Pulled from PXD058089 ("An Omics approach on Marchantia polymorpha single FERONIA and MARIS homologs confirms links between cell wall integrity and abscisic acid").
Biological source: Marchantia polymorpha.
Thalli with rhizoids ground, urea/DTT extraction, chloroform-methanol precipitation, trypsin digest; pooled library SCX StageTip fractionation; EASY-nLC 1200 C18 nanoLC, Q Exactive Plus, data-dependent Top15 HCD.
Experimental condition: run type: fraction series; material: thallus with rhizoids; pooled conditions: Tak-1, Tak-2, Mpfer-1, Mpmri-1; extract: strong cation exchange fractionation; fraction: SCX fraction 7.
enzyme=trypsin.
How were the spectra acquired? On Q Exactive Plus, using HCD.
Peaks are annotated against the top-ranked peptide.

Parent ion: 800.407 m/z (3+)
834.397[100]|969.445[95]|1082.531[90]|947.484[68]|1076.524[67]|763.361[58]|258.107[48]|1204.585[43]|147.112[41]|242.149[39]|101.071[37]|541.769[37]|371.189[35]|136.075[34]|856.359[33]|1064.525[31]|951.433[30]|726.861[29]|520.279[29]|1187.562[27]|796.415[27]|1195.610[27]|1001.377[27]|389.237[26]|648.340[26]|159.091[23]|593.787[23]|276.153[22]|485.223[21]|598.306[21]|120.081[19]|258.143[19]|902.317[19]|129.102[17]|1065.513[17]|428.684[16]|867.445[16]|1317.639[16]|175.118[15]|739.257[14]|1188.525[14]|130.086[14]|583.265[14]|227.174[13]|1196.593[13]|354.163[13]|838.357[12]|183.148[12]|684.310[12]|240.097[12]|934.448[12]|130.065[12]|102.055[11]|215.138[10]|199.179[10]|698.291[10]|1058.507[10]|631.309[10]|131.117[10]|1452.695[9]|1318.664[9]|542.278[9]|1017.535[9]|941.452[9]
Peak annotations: y1 +K (147.112) | y2 +E (276.153) | y3 +L (389.237) | y4 +M (520.279) | y5 +Q (648.340) | y6 +D (763.361) | y7 +A (834.397) | y8 +I (947.484) | y9 +E (1076.524) | y10 +Q (1204.585) | b7 (684.310) | b9 +DG (856.359) | b10 +L (969.445) | b11 +L (1082.531) | b12 +L (1195.610) | b14 +QE (1452.695) | y1-H2O (129.102) | y1-NH3 (130.086) | y5-NH3 (631.309) | y9-H2O (1058.507) | y10-NH3 (1187.562) | y10-H2O++ (593.787) | b9-H2O (838.357) | b10-H2O (951.433) | b11-H2O (1064.525) | a3 (258.143) | a10 (941.452) | internal LL-CO (199.179) | internal LL (227.174) | internal QE-H2O (240.097) | internal LQ (242.149) | internal QE (258.107) | internal LQE (371.189) | internal PSSPDV (583.265) | imm. Q (101.071) | imm. E (102.055)
ID: TPSSPDVDGLLLQEIADQMLEK
ID confidence: very strong, 99%
PTMs: none; Chemical formula: C103H171N25O38S; Theoretical neutral mass: 2398.1938 Da; Share of listed intensity explained: 71%; Bonds covered: 14 of 21